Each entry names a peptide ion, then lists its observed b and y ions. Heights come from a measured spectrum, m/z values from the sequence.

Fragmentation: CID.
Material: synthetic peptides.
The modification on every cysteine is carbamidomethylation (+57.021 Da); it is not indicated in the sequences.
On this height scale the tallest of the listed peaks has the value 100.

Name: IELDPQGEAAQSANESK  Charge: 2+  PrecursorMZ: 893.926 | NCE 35
- 1673.761:0.1 = y_16
- 1640.740:1.6 = b_16
- 1553.708:4.7 = b_15
- 1544.719:2.9 = y_15
- 1431.635:13.1 = y_14
- 1424.665:2.5 = b_14
- 1316.608:73.8 = y_13
- 1310.622:5.9 = b_13
- 1239.585:4.4 = b_12
- 1219.555:3.0 = y_12
- 1152.553:19.0 = b_11
- 1091.496:29.9 = y_11
- 1034.475:6.6 = y_10
- 1024.495:12.7 = b_10
- 953.457:14.6 = b_9
- 905.432:26.4 = y_9
- 882.420:17.3 = b_8
- 837.384:2.7 = y_16 2+
- 834.395:23.5 = y_8
- 772.863:23.5 = y_15 2+
- 763.358:16.4 = y_7
- 753.378:4.9 = b_7
- 716.321:12.5 = y_14 2+
- 696.356:10.3 = b_6
- 658.807:100.0 = y_13 2+
- 635.299:28.7 = y_6
- 610.281:1.3 = y_12 2+
- 568.298:1.1 = b_5
- 548.267:6.3 = y_5
- 546.252:0.1 = y_11 2+
- 477.230:7.9 = y_4
- 471.245:17.5 = b_4
- 453.220:0.8 = y_9 2+
- 363.187:1.7 = y_3
- 356.218:2.3 = b_3

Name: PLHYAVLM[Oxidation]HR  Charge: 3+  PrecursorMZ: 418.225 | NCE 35
- 941.491:1.5 = b_8
- 905.466:2.2 = y_7
- 794.456:1.4 = b_7
- 742.403:4.9 = y_6
- 681.372:14.6 = b_6
- 671.366:8.6 = y_5
- 582.303:16.7 = b_5
- 578.308:22.7 = y_9 2+
- 572.297:25.8 = y_4
- 539.779:4.1 = b_9 2+
- 521.766:100.0 = y_8 2+
- 511.266:3.5 = b_4
- 471.249:4.6 = b_8 2+
- 459.213:20.7 = y_3
- 453.237:19.2 = y_7 2+
- 397.732:8.9 = b_7 2+
- 371.705:5.4 = y_6 2+
- 348.203:22.3 = b_3
- 341.190:12.1 = b_6 2+
- 336.187:11.2 = y_5 2+
- 312.178:9.1 = y_2
- 291.655:16.7 = b_5 2+
- 286.652:13.8 = y_4 2+
- 256.137:1.5 = b_4 2+
- 230.110:1.5 = y_3 2+
- 211.144:8.0 = b_2
- 175.119:4.1 = y_1
- 156.593:0.9 = y_2 2+

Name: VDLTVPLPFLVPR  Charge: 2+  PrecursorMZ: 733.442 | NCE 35
- 1291.766:0.1 = b_12
- 1251.782:0.1 = y_11
- 1194.713:1.7 = b_11
- 1138.698:1.4 = y_10
- 1095.645:0.7 = b_10
- 1037.651:3.5 = y_9
- 982.561:0.2 = b_9
- 938.582:100.0 = y_8
- 841.529:0.5 = y_7
- 835.492:0.2 = b_8
- 738.440:0.1 = b_7
- 728.445:2.2 = y_6
- 683.908:0.1 = y_12 2+
- 631.393:0.1 = y_5
- 626.395:1.5 = y_11 2+
- 625.356:0.1 = b_6
- 569.853:0.4 = y_10 2+
- 528.303:27.1 = b_5
- 519.329:0.9 = y_9 2+
- 484.324:0.8 = y_4
- 469.795:0.6 = y_8 2+
- 429.234:6.3 = b_4
- 421.268:0.1 = y_7 2+
- 371.240:1.6 = y_3
- 328.187:0.7 = b_3
- 272.172:1.9 = y_2
- 215.103:0.1 = b_2

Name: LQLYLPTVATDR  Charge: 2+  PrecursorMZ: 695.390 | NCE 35
- 1215.662:0.7 = b_11
- 1148.631:59.4 = y_10
- 1100.635:1.1 = b_10
- 1035.547:42.5 = y_9
- 999.587:2.3 = b_9
- 928.550:5.3 = b_8
- 872.484:36.4 = y_8
- 829.482:0.8 = b_7
- 759.400:100.0 = y_7
- 728.434:1.2 = b_6
- 662.347:1.4 = y_6
- 638.848:3.1 = y_11 2+
- 631.381:50.2 = b_5
- 574.819:3.1 = y_10 2+
- 561.299:1.2 = y_5
- 518.297:13.8 = b_4
- 518.277:13.8 = y_9 2+
- 462.231:7.6 = y_4
- 436.745:0.5 = y_8 2+
- 391.194:2.9 = y_3
- 380.203:0.4 = y_7 2+
- 355.234:14.8 = b_3
- 290.146:0.9 = y_2
- 242.150:16.8 = b_2

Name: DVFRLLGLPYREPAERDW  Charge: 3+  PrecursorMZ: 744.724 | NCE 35
- 1330.763:0.2 = b_11
- 1318.617:0.5 = y_10
- 1174.662:1.2 = b_10
- 1058.501:2.8 = y_8
- 1014.537:32.3 = b_17 2+
- 1011.599:0.7 = b_9
- 957.023:3.7 = b_16 2+
- 936.000:1.8 = y_15 2+
- 914.546:14.0 = b_8
- 902.400:16.9 = y_7
- 878.973:18.9 = b_15 2+
- 814.451:5.4 = b_14 2+
- 801.462:12.5 = b_7
- 801.407:12.5 = y_13 2+
- 773.358:55.0 = y_6
- 744.440:0.3 = b_6
- 730.406:25.0 = b_12 2+
- 716.354:100.0 = y_11 2+
- 665.885:5.0 = b_11 2+
- 659.812:18.0 = y_10 2+
- 631.356:15.4 = b_5
- 611.286:3.0 = y_9 2+
- 605.268:10.5 = y_4
- 518.272:4.0 = b_4
- 506.303:0.9 = b_9 2+
- 476.225:17.0 = y_3
- 401.235:3.2 = b_7 2+
- 387.182:0.6 = y_6 2+
- 362.171:0.9 = b_3
- 320.124:2.6 = y_2
- 316.182:1.3 = b_5 2+
- 303.138:5.8 = y_4 2+
- 215.103:0.1 = b_2

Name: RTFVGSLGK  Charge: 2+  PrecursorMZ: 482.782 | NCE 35
- 818.452:100.0 = b_8
- 808.456:15.2 = y_8
- 761.430:98.1 = b_7
- 707.409:6.6 = y_7
- 648.346:54.4 = b_6
- 561.314:21.1 = b_5
- 560.340:6.6 = y_6
- 504.293:24.5 = b_4
- 461.272:41.0 = y_5
- 409.730:1.4 = b_8 2+
- 405.224:10.6 = b_3
- 404.250:10.0 = y_4
- 381.219:1.2 = b_7 2+
- 354.208:1.0 = y_7 2+
- 324.677:4.2 = b_6 2+
- 317.218:19.7 = y_3
- 281.161:0.8 = b_5 2+
- 258.156:2.0 = b_2
- 252.650:0.6 = b_4 2+
- 231.140:0.1 = y_5 2+
- 204.134:55.3 = y_2
- 147.113:16.7 = y_1

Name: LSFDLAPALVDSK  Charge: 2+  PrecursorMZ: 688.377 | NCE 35
- 1262.663:1.2 = y_12
- 1229.641:1.0 = b_12
- 1175.631:7.3 = y_11
- 1142.609:2.9 = b_11
- 1028.562:13.1 = y_10
- 1027.582:8.5 = b_10
- 928.514:5.0 = b_9
- 913.535:13.3 = y_9
- 815.430:2.1 = b_8
- 800.451:56.0 = y_8
- 744.393:1.4 = b_7
- 729.414:100.0 = y_7
- 647.340:36.4 = b_6
- 632.361:2.3 = y_6
- 631.835:2.1 = y_12 2+
- 588.319:13.8 = y_11 2+
- 576.303:17.5 = b_5
- 561.324:2.6 = y_5
- 463.219:8.2 = b_4
- 457.271:0.7 = y_9 2+
- 448.240:6.9 = y_4
- 400.729:0.1 = y_8 2+
- 365.211:0.3 = y_7 2+
- 349.172:7.9 = y_3
- 348.192:0.4 = b_3
- 234.145:2.9 = y_2
- 201.123:1.0 = b_2

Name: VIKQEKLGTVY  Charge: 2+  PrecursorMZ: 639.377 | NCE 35
- 1096.672:1.8 = b_10
- 1065.594:14.7 = y_9
- 997.604:9.0 = b_9
- 937.499:28.2 = y_8
- 896.556:3.1 = b_8
- 839.535:6.2 = b_7
- 809.440:19.3 = y_7
- 726.451:8.0 = b_6
- 680.398:10.2 = y_6
- 598.356:10.4 = b_5
- 589.843:13.9 = y_10 2+
- 552.303:5.8 = y_5
- 548.840:48.7 = b_10 2+
- 533.301:100.0 = y_9 2+
- 499.306:14.5 = b_9 2+
- 469.313:16.9 = b_4
- 469.253:16.9 = y_8 2+
- 439.219:4.2 = y_4
- 420.271:1.4 = b_7 2+
- 405.224:1.0 = y_7 2+
- 382.197:0.6 = y_3
- 341.255:4.6 = b_3
- 299.682:1.8 = b_5 2+
- 281.150:3.4 = y_2
- 213.160:4.9 = b_2
- 182.081:0.9 = y_1

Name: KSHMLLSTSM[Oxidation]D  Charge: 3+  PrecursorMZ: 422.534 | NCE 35
- 1050.459:0.1 = y_9
- 985.514:0.1 = b_9
- 913.401:0.1 = y_8
- 898.482:0.2 = b_8
- 797.434:0.3 = b_7
- 782.360:0.2 = y_7
- 710.402:9.9 = b_6
- 669.276:1.7 = y_6
- 597.318:4.0 = b_5
- 569.249:10.2 = y_10 2+
- 566.778:100.0 = b_10 2+
- 556.192:2.1 = y_5
- 525.733:4.4 = y_9 2+
- 493.260:29.4 = b_9 2+
- 484.234:43.6 = b_4
- 469.160:1.5 = y_4
- 449.744:14.1 = b_8 2+
- 399.221:4.1 = b_7 2+
- 368.112:3.4 = y_3
- 355.705:6.4 = b_6 2+
- 353.193:2.4 = b_3
- 299.163:4.7 = b_5 2+
- 281.080:14.5 = y_2
- 242.620:2.5 = b_4 2+
- 216.134:0.5 = b_2
- 177.100:0.1 = b_3 2+
- 134.045:19.2 = y_1

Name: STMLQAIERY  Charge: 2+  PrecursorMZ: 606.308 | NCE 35
- 1030.535:13.0 = b_9
- 1023.529:3.2 = y_8
- 892.489:5.0 = y_7
- 874.434:5.3 = b_8
- 779.405:14.6 = y_6
- 745.391:8.6 = b_7
- 651.346:16.4 = y_5
- 632.307:5.6 = b_6
- 580.309:13.3 = y_4
- 561.270:8.3 = b_5
- 515.771:100.0 = b_9 2+
- 512.268:7.8 = y_8 2+
- 467.225:16.4 = y_3
- 446.748:1.2 = y_7 2+
- 433.212:9.5 = b_4
- 390.206:0.2 = y_6 2+
- 338.182:10.1 = y_2
- 326.177:0.1 = y_5 2+
- 320.127:4.3 = b_3
- 189.087:0.6 = b_2
- 182.081:2.5 = y_1